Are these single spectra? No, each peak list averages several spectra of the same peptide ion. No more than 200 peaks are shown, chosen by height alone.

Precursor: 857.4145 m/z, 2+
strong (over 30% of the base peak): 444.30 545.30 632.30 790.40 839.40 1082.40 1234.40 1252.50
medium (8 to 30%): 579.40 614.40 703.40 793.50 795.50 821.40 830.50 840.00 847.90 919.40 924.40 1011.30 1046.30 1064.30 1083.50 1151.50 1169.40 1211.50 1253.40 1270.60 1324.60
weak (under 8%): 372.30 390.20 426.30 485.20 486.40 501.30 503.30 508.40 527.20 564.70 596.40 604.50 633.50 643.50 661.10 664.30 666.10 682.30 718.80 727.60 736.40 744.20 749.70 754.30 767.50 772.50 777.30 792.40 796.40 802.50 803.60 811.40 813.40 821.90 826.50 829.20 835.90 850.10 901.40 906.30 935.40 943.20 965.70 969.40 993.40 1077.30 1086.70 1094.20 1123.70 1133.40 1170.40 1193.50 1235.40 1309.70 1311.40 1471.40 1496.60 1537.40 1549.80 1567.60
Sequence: ELFLEYESASTPEAK (confidence 99%)
PTMs: none
Formula: C77H116N16O28
Monoisotopic mass: 1712.8145 Da
Share of listed intensity explained: 58%
Protein's organism: Schizosaccharomyces pombe
What each peak is:
444.30  y4
545.30  y5
703.40  y7
790.40  y8
919.40  y9
1082.40  y10
1211.50  y11
1324.60  y12
736.40  y13++
390.20  b3
503.30  b4
795.50  b6
924.40  b7
1011.30  b8
1169.40  b10
1270.60  b11
1496.60  b13
1567.60  b14
426.30  y4-H2O
527.20  y5-H2O
901.40  y9-H2O
1193.50  y11-H2O
372.30  b3-H2O
485.20  b4-H2O
777.30  b6-H2O
906.30  b7-H2O
993.40  b8-H2O
1151.50  b10-H2O
1252.50  b11-H2O
1549.80  b14-H2O
614.40  b5-H2O or y6-H2O
632.30  y6 or b5
796.40  b6 isotope
1083.50  y10 isotope
1170.40  b10 isotope
1253.40  b11-H2O isotope

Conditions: Taxonomy: Schizosaccharomyces pombe. Tandem mass spectra were obtained by CID. Low-resolution MS/MS; allow 0.5 m/z on fragment masses.